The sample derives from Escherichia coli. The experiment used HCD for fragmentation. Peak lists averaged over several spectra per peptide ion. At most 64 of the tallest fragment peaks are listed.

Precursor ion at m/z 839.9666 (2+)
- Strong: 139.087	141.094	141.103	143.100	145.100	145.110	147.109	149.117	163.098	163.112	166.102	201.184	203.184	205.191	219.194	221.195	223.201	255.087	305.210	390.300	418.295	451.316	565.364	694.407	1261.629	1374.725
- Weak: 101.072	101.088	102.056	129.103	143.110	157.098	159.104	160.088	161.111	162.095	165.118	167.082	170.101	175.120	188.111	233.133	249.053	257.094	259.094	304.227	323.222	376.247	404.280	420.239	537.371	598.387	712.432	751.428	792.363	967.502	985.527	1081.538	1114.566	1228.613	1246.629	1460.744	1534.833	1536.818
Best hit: [iTRAQ8plex]-LFEGSENFK[iTRAQ8plex]
Confidence: 99%
Alternatives: -
Modified residues: an iTRAQ 8-plex tag on the N-terminus and an iTRAQ 8-plex tag on K9; Elemental formula: C63[13C]14H119N17[15N]2O22; Calculated monoisotopic mass: 1677.9187 Da; Backbone bonds with an ion: 7 of 8; From protein: ADP-L-glycero-D-manno-heptose-6-epimerase (hldD, P67910); Order taken from the database: S5-E6
Assignments: 102.056 -> imm(E), 305.210 -> whole tag, 390.300 -> a1, 418.295 -> b1, 451.316 -> y1, 537.371 -> a2, 565.364 -> b2, 598.387 -> y2, 694.407 -> b3, 712.432 -> y3, 751.428 -> b4, 967.502 -> b6, 985.527 -> y6, 1081.538 -> b7, 1114.566 -> y7, 1228.613 -> b8, 1261.629 -> y8